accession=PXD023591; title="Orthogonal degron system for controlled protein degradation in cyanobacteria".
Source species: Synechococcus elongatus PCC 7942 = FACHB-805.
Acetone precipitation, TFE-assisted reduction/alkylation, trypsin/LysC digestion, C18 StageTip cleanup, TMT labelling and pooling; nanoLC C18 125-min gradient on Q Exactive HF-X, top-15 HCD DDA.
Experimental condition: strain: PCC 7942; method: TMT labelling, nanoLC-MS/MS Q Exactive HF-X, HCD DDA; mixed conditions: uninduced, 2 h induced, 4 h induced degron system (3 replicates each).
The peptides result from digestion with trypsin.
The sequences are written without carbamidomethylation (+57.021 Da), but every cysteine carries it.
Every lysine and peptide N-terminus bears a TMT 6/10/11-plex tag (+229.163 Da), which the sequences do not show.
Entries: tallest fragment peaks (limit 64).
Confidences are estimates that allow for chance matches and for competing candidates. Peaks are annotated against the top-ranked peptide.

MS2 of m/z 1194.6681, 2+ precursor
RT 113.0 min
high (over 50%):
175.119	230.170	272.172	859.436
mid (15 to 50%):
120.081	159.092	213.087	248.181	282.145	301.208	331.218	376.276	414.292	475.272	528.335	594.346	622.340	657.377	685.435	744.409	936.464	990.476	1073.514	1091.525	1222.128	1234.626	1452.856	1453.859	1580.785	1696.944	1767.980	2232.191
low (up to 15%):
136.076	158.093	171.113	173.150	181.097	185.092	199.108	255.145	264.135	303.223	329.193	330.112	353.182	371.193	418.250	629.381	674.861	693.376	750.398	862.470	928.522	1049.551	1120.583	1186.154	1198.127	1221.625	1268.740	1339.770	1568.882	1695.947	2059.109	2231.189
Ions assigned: cleaved tag = 230.17; y1 = 175.12; b8 = 936.46; y14 isotope = 1453.86; y14 = 1452.86; b4 = 622.34; a4 = 594.35; b3 = 475.27; b1 = 331.22; y17 isotope = 1696.94; Imm-F = 120.08; y7 = 685.44; b11 = 1234.63; parent-NH3++ = 1186.15; b5 = 693.38; internal ADLA = 371.19; y17 = 1695.95; b6 = 750.40; y9 = 928.52; b10 = 1120.58; a1 = 303.22; b9 = 1049.55; y12 = 1268.74; y1-NH3 = 158.09; b2 = 418.25; y13 = 1339.77
Peptide call: TSGFAGADLANLINEAALLAAR
Match probability: 90%
Other candidates: nothing close
Mods: only the fixed ones
Precursor mass error: +8.6 ppm
Matched intensity: 43%
Backbone bonds with an ion: 13 of 21
Measured neutral mass: 2387.322 Da
Residues the ladder does not order: A7-D8, N14-E15, A16-A21